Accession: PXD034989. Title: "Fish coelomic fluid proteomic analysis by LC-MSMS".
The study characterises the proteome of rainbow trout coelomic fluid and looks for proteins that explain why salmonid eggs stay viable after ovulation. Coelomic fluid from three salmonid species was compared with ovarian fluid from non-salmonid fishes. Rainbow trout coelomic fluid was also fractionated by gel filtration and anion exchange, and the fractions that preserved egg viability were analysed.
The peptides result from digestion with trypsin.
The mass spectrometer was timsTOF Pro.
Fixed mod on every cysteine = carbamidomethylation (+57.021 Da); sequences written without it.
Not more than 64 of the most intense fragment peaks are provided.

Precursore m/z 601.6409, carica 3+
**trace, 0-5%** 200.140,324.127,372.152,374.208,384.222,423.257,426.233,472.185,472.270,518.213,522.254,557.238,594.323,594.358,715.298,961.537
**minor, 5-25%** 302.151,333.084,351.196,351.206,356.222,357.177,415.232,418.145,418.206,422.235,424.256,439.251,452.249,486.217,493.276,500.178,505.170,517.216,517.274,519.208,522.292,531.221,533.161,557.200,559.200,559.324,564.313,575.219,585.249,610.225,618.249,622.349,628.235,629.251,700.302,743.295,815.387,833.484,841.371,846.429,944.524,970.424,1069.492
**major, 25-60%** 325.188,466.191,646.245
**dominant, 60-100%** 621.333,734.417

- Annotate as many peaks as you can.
    325.188 PVQ internal
  333.084 DCG internal
  351.206 y3+
  422.235 y4+
  424.256 PVQV internal
  493.276 y5+
  500.178 b4-H2O+
  522.292 y11-NH3++
  557.200 b5-H2O+
  564.313 y6+
  575.219 b5+
  594.358 PVQVLG internal
  618.249 a6+
  621.333 y7+
  628.235 b6-H2O+
  646.245 b6+
  734.417 y8+
  743.295 b7+
  833.484 y9+
  944.524 y10-NH3+
  961.537 y10+
  970.424 b9+
  1069.492 b10+

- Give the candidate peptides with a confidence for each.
  1) ELDCGAPVQVLGAAAFGK (0.99)

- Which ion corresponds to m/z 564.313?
  Assignment for m/z 564.313: y6+, i.e. the last 6 residues (AAAFGK), charge 1+.